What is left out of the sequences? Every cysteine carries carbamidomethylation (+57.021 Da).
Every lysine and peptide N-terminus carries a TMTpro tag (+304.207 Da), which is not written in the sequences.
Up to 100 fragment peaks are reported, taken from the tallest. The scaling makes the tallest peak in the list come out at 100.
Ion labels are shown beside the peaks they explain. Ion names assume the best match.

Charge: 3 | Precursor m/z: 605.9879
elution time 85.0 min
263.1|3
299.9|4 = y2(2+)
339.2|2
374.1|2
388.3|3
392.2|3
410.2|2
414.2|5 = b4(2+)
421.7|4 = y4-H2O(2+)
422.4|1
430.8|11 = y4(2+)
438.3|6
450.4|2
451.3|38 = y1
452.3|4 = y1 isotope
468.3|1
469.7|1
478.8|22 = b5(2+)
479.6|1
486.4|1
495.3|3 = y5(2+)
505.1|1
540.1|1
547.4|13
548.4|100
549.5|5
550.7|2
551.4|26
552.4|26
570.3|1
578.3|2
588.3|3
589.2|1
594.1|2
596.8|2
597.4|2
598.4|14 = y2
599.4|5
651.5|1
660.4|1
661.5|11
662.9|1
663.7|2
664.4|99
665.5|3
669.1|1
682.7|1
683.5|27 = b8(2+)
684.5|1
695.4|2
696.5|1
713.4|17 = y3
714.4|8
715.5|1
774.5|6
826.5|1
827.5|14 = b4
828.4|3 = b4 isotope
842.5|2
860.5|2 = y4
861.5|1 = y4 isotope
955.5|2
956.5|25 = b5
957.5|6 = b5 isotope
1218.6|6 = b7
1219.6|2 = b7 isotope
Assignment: YMDIEFDFK - confident
Formula: C73[13C]14H128N12[15N]4O23S | Calculated mass: 1814.9410 Da | Mass error: +0.5 ppm | Backbone bonds with an ion: 5 of 8

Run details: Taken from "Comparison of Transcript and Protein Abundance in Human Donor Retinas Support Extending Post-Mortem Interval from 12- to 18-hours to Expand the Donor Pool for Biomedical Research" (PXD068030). The sample under study is from Homo sapiens. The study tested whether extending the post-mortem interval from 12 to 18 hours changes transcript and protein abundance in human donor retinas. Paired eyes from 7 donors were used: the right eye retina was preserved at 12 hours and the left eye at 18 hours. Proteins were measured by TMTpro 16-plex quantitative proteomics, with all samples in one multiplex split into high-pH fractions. Digestion was done with trypsin. Run on Orbitrap Eclipse, fragmented with CID. Low-resolution MS/MS; allow 0.5 m/z on fragment masses.